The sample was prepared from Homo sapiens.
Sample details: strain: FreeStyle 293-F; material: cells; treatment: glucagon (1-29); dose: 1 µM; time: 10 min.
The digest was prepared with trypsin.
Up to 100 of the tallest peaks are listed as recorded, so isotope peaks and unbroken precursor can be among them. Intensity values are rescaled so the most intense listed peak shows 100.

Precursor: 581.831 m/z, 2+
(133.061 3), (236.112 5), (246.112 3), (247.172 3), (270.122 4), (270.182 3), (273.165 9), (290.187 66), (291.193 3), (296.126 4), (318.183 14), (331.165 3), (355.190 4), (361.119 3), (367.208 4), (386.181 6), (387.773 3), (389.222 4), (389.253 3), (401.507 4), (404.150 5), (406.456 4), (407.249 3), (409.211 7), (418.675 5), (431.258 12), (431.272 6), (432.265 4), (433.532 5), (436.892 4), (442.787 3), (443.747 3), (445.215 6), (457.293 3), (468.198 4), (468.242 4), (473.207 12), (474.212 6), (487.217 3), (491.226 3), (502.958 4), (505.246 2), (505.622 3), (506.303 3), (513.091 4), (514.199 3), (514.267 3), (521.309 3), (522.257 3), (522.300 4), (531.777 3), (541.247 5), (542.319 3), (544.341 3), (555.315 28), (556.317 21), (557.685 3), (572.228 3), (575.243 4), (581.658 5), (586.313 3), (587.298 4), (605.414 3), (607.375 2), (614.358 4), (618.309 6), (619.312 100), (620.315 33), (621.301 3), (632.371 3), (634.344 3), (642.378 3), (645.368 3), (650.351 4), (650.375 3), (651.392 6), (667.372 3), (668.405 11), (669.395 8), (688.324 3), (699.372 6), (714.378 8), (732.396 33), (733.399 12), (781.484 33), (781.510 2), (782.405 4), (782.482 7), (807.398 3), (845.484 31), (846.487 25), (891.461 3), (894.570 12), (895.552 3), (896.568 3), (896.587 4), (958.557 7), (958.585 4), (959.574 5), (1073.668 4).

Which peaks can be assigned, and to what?
290.187 is a2 | 291.193 is a2 iso1 | 318.183 is b2 | 389.222 is y3-18 | 431.272 is b3 | 473.207 is internal-LPDM(+15.99) | 474.212 is internal-LPDM(+15.99) iso1 | 522.257 is y4 | 544.341 is b4 | 555.315 is y5-64 | 556.317 is y5-64 iso1 | 619.312 is y5 | 620.315 is y5 iso1 | 714.378 is y6-18 | 732.396 is y6 | 733.399 is y6 iso1 | 781.484 is y7-64 | 782.482 is y7-64 iso1 | 845.484 is y7 | 846.487 is y7 iso1 | 894.570 is y8-64 | 958.557 is y8

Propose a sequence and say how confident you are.
1. (+57.02)-FLILPDM(+15.99)LK - 85%

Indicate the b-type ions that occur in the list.
b2, b3 and b4.

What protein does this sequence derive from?
Small nuclear ribonucleoprotein Sm D3 (SNRPD3, P62318), residues 70 to 78.